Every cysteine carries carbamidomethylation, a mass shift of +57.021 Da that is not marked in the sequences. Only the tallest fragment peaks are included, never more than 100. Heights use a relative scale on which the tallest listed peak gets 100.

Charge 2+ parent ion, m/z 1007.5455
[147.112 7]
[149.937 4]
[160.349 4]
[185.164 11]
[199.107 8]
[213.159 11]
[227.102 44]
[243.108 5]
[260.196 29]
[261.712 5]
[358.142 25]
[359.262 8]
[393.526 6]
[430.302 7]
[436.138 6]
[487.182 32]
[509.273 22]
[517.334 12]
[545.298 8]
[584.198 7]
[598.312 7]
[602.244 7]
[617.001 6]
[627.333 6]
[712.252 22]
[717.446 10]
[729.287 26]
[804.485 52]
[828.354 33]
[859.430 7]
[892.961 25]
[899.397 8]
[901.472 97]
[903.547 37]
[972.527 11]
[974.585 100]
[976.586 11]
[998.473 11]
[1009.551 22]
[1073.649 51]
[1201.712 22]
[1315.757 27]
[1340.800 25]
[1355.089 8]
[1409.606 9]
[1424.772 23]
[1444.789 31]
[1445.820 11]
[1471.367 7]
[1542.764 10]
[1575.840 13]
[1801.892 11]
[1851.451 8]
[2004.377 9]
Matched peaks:
  147.112 y1
  260.196 y2
  359.262 y3
  430.302 y4
  517.334 y5
  717.446 y7
  804.485 y8
  903.547 y9
  974.585 y10
  1073.649 y11
  1201.712 y12
  1315.757 y13
  1444.789 y14
  1575.840 y15
  901.472 y17^2
  213.159 b2
  892.961 y17-NH3^2
  185.164 a2
  199.107 internal PE-CO
  227.102 internal PE
  243.108 internal NQ
  358.142 internal PEM
  487.182 internal PEME
  729.287 internal PEMENQ
Plausible peptides:
1) VLPEMENQVAVSSLSAVIK (99%)
Mods: none | Mass error: -2.6 ppm | Bonds covered: 15 of 18 | Taxon: Homo sapiens

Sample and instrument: Source organism: Homo sapiens. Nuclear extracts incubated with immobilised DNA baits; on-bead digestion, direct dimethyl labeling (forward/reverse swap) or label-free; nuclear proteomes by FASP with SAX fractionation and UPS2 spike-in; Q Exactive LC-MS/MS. The sample: strain: K562; treatment: none (nuclear proteome); extract: nuclear extract, FASP digest; method: label-free, SAX fractionation; fraction: SAX pH 6. Which fragmentation method? HCD.